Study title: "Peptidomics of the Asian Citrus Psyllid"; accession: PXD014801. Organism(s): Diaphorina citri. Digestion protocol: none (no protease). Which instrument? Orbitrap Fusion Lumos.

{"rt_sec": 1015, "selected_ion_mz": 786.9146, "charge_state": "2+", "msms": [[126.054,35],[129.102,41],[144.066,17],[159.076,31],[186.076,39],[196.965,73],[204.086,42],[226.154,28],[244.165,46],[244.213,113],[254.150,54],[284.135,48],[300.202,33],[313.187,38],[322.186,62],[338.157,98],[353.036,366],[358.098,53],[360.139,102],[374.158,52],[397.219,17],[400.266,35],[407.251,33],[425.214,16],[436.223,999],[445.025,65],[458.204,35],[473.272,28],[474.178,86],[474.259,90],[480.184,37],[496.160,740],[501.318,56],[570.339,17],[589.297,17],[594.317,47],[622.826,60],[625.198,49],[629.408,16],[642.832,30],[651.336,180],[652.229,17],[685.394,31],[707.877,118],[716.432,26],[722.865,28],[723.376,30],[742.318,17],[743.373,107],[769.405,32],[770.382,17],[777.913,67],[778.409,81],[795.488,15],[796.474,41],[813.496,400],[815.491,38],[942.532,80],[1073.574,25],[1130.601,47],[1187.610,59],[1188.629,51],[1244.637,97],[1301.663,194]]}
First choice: GTIGGGGMEPSKTRPK
Confidence: very high
Next best: none found
Modifications: none
Error: +3.6 ppm
Cleavages seen: 13 of 15
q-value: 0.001
From protein: Aspartate, glycine, lysine and serine-rich protein (LOC103512488, A0A3Q0IZR5)
Precursor neutral mass: 1571.815 Da
What each peak is:
* 129.102 = y1-H2O
* 159.076 = b2
* 226.154 = y2-H2O
* 244.165 = y2
* 254.150 = b3-H2O
* 313.187 = internal PSK
* 400.266 = y3
* 425.214 = b6-H2O
* 501.318 = y4
* 570.339 = internal PSKTR
* 594.317 = y11++
* 622.826 = y12++
* 629.408 = y5
* 642.832 = y13-NH3++
* 651.336 = y13++
* 707.877 = y14++
* 716.432 = y6
* 742.318 = b9-H2O
* 777.913 = parent-H2O++
* 778.409 = parent-NH3++
* 795.488 = y7-H2O
* 796.474 = y7-NH3
* 813.496 = y7
* 942.532 = y8
* 1073.574 = y9
* 1130.601 = y10
* 1187.610 = y11
* 1244.637 = y12
* 1301.663 = y13